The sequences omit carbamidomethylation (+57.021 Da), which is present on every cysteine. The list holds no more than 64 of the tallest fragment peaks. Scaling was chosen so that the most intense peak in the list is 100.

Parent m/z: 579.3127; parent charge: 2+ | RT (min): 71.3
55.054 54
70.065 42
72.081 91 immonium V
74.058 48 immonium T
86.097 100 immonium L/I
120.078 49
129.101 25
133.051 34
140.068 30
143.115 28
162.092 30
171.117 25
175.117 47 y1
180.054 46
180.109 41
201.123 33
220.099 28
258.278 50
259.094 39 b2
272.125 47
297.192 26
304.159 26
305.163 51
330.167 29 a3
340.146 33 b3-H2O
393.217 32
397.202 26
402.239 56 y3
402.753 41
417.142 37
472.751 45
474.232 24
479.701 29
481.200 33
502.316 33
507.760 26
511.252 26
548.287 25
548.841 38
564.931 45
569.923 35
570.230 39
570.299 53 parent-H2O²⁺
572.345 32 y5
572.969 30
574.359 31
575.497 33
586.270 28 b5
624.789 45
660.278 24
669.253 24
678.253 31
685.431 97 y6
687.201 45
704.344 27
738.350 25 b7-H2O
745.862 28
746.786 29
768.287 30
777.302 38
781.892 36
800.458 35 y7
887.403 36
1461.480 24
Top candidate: (fo)-ETVDLAVNLR
Match confidence: 0.45
Competing matches: ET(fo)VDLAVNLR, probability 0.40; another sequence or form, probability 0.15
Organism: Haloferax mediterranei
Measured neutral mass: 1156.611 Da

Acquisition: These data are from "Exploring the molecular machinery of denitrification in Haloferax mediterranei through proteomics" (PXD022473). In terms of species, the sample is from Haloferax mediterranei ATCC 33500. The sample: strain: R-4 (ATCC 33500); material: membrane fraction (detergent micelles); genotype: wild type; treatment: anaerobic with 50 mM nitrate (denitrifying); time: 6 days anaerobic incubation; medium: 20% salt water with 0.5% yeast extract; extract: Triton X-100 solubilised membrane proteins; method: reversed-phase peptide LC, positive ESI QTOF, Auto MS/MS. Protein cleavage by trypsin. Method used for fragmentation: CID.